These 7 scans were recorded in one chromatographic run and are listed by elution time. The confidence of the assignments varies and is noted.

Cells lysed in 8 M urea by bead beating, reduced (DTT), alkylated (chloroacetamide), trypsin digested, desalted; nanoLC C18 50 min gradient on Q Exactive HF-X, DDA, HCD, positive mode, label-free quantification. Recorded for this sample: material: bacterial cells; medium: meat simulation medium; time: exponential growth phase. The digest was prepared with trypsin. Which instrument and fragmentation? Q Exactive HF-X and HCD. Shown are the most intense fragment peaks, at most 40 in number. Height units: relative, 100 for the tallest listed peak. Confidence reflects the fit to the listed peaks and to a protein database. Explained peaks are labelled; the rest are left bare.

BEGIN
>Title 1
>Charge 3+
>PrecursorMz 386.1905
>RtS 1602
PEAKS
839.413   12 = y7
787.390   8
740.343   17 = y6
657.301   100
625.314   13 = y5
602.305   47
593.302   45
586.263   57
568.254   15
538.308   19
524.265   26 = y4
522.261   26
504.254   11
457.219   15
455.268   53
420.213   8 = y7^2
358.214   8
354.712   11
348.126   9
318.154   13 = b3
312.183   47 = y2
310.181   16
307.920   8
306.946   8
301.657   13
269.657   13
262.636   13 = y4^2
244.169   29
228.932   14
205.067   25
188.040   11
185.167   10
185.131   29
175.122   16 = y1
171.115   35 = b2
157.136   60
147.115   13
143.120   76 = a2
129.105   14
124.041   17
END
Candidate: LGM(+15.99)VDTPDHR (very high)
Formula: C47H77N15O17S; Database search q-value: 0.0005

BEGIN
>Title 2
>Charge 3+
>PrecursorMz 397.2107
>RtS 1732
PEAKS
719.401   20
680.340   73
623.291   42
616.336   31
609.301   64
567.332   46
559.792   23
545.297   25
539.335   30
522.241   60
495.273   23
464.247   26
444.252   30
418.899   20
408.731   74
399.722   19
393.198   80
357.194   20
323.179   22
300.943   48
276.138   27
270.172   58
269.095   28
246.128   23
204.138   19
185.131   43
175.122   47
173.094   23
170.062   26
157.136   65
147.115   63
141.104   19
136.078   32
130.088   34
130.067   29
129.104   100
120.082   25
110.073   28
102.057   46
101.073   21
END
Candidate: unidentified

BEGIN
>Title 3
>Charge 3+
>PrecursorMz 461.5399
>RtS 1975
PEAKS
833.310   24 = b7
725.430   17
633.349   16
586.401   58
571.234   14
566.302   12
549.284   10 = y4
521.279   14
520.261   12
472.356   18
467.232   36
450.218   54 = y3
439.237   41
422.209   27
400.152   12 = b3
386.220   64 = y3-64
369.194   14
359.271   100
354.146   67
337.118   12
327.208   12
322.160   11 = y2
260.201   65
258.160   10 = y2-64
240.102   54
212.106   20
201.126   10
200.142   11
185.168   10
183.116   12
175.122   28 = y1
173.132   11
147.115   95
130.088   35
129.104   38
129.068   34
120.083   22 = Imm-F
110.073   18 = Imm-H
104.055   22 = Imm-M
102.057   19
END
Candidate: MMHGFNDVQM(+15.99)R with an M+1 precursor (moderate)

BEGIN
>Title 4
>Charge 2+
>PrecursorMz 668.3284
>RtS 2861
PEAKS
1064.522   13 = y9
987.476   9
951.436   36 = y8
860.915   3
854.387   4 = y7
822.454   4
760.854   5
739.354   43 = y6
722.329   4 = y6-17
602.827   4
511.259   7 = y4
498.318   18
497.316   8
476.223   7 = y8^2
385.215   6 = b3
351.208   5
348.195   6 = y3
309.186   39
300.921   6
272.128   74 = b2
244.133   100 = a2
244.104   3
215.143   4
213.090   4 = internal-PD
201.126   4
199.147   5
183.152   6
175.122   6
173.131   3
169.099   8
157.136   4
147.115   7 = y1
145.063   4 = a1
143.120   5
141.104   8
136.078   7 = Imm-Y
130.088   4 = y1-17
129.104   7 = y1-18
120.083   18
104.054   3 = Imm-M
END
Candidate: (+57.02)-DVLPDPMYNSK (moderate)

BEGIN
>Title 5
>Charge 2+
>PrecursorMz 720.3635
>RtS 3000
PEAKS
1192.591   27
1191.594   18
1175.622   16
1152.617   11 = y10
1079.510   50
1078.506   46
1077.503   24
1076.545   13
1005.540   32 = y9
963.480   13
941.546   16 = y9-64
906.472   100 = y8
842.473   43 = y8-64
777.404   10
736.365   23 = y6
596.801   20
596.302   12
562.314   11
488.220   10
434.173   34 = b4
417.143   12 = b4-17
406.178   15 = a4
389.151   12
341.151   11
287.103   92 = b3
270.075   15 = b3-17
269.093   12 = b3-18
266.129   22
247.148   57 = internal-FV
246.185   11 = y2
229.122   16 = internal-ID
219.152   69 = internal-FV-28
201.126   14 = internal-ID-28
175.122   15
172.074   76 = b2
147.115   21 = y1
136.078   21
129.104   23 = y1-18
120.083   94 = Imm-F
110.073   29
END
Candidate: NGDFVGIDM(+15.99)DIVK with an M+1 precursor (very high)
Formula: C62H99N15O22S; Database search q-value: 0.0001

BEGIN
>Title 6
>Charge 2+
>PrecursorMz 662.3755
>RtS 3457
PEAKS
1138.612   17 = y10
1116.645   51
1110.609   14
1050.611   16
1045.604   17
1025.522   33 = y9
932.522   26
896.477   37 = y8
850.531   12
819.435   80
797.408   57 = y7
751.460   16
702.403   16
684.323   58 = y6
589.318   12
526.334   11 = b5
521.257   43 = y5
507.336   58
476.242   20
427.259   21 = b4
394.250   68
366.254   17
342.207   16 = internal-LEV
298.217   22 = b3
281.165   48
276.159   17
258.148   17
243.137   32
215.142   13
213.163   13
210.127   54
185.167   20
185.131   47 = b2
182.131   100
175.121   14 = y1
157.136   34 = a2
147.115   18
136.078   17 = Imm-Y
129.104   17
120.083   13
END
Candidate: ALLEVLYGTGMR with an M+1 precursor (very high)
Formula: C59H99N15O17S; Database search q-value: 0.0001

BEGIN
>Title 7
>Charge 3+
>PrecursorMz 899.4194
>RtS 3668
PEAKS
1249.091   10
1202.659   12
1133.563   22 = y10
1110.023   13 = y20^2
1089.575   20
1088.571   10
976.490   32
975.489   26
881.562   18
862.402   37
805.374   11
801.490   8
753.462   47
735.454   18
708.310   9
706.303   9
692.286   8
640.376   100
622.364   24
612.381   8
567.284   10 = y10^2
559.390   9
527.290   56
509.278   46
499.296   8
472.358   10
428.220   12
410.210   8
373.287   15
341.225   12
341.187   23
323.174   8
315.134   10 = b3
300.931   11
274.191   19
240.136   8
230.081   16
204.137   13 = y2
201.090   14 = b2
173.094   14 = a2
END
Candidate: AENYSLELGSNSFIPGFEEQLEGK and a calcium ion in place of two protons (+37.947 Da), position not fixed by the fragments (low)